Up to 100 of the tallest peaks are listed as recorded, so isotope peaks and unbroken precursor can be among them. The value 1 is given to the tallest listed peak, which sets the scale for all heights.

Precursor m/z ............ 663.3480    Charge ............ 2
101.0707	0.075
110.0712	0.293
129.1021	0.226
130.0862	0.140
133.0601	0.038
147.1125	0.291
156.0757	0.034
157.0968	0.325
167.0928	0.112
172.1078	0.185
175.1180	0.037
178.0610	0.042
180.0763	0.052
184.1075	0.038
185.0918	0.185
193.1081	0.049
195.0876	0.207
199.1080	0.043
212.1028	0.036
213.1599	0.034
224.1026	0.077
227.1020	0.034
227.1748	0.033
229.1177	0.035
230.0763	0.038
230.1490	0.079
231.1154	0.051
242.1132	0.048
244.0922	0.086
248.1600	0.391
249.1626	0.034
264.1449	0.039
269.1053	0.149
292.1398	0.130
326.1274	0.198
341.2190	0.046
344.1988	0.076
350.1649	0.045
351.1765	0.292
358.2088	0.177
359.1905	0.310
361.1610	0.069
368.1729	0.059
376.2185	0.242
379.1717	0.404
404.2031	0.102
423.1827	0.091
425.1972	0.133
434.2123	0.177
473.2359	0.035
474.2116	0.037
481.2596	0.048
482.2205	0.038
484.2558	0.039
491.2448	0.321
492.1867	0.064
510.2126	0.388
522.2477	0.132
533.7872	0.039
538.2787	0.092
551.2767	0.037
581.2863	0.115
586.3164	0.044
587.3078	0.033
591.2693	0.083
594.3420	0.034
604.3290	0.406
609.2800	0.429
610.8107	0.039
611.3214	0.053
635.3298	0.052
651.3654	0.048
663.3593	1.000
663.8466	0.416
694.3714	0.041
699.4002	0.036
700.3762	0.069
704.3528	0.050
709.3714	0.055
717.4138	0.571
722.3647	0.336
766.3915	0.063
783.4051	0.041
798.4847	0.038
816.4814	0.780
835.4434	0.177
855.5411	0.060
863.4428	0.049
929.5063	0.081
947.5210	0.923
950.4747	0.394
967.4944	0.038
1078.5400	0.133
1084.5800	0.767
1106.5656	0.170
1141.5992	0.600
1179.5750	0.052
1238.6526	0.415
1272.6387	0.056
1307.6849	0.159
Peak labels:
y(8) 947.52
y(7) 816.48
y(9) 1084.58
y(10) 1141.60
y(6) 717.41
b(6) 609.28
y(11) 1238.65
y(5) 604.33
b(4) 379.17
b(9) 950.47
y(2) 248.16
b(5) 510.21
b(7) 722.36
a(2) 157.10
y(4) 491.24
y(3)-17 359.19
imm. H 110.07
a(4) 351.18
y(1) 147.11
y(3) 376.22
y(1)-18 129.10
GH internal 195.09
GHM internal 326.13
b(2) 185.09
y(3)-18 358.21
b(8) 835.44
HM internal 269.11
y(1)-17 130.09
GHMV internal 425.20
b(10) 1078.54
PGHMV internal 522.25
PGH internal 292.14
b(11)-18^2 581.29
GH-28 internal 167.09
PGHM internal 423.18
DQ internal 244.09
b(6)-18 591.27
y(8)-18 929.51
y(2)-18 230.15
b(3)-18 224.10
MVI internal 344.20
imm. Q 101.07
b(4)-18 361.16
HMV internal 368.17
y(11)-17^2 611.32
b(11) 1179.58
PGHMVI internal 635.33
MV internal 231.12
b(7)-18 704.35
HMVI internal 481.26
b(3) 242.11
y(5)-18 586.32
a(7) 694.37
y(9)-18^2 533.79
a(5) 482.22
y(6)-18 699.40
LD internal 229.12
y(4)-18 473.24
VI internal 213.16
y(2) iso1 249.16
IL internal 227.17
y(5)-17 587.31
Top hit: SPGHMVILDQTK
Match confidence: confident, 99%
Modified residues: none | Molecular formula: C57H96N16O18S | Monoisotopic mass: 1324.6809 Da | Precursor error: +0.4 ppm | Explained intensity: 78% | Neutral mass: 1324.681 Da | Order taken from the database: none

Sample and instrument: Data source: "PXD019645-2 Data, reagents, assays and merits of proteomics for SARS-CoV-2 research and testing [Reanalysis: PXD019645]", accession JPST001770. Cleavage enzyme: trypsin. Measurements were performed with Orbitrap Fusion Lumos as the instrument.